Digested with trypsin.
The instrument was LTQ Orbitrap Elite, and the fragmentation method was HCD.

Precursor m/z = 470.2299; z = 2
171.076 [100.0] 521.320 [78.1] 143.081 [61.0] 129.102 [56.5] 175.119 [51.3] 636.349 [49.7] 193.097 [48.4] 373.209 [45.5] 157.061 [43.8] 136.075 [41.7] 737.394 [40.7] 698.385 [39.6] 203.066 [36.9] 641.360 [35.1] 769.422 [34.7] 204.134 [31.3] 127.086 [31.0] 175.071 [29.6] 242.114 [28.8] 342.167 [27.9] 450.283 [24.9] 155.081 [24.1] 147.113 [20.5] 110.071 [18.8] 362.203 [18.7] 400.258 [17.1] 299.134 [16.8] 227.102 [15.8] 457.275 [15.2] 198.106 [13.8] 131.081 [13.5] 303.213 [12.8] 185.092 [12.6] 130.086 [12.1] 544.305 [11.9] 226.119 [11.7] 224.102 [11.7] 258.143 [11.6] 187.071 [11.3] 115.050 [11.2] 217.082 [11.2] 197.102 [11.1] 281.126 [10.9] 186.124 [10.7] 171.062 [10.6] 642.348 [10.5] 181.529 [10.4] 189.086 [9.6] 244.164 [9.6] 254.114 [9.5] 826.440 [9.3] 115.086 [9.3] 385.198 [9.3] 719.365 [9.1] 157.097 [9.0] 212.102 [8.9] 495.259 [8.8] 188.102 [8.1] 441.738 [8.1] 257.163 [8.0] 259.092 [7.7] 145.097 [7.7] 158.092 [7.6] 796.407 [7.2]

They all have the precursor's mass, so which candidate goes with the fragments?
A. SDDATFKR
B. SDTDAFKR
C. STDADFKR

(B)

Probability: 0.99
Fragment ions:
- 175.119: y_1 +R
- 303.213: y_2 +K
- 450.283: y_3 +F
- 521.320: y_4 +A
- 636.349: y_5 +D
- 737.394: y_6 +T
- 203.066: b_2 +SD
- 158.092: y_1-NH3
- 175.071: a_2